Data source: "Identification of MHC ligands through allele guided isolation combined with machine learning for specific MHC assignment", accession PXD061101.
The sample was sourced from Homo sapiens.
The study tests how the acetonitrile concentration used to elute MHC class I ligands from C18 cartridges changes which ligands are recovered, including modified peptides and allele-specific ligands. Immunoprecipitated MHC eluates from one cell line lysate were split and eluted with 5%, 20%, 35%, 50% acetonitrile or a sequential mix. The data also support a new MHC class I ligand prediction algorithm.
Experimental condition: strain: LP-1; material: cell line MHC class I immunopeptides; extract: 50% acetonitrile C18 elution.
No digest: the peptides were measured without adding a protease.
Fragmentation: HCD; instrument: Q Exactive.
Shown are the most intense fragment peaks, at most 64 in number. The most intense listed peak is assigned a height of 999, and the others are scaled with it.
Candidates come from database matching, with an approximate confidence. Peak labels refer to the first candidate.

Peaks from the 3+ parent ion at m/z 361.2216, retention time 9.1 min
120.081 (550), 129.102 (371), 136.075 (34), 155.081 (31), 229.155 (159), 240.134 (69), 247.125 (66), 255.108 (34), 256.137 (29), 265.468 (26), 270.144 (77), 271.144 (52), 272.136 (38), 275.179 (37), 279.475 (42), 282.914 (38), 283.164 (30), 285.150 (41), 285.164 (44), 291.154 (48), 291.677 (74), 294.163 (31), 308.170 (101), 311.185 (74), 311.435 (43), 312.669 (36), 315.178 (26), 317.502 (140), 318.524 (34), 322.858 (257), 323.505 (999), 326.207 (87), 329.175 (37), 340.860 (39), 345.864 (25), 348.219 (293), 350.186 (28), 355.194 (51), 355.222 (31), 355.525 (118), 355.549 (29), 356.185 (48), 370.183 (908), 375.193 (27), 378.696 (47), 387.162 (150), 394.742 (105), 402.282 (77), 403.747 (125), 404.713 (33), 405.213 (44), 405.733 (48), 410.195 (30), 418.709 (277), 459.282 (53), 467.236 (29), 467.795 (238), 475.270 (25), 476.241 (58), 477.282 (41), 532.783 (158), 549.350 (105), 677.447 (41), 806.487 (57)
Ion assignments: y3 +VRK (402.282) | y4 +F (549.350) | y4^2 (275.179) | y5 +K (677.447) | y6 +E (806.487) | y6^2 (403.747) | y7^2 +K (467.795) | b3 +FKE (405.213) | y1-18 (129.102) | y6-18^2 (394.742) | y7-17^2 (459.282) | p-18^3 (355.222) | p-17^3 (355.549) | imm. F (120.081)
Possible sequences:
  FKEKFVRK [confident, 99%]
PTMs: none; Formula: C52H84N14O11; Calculated monoisotopic mass: 1080.6444 Da; Share of listed intensity explained: 26%; Backbone bonds with an ion: 5 of 7; Source protein: HIG1 domain family member 2A, mitochondrial (HIGD2A, Q9BW72); Location: 35-42; Order not shown by the fragments: V6-K8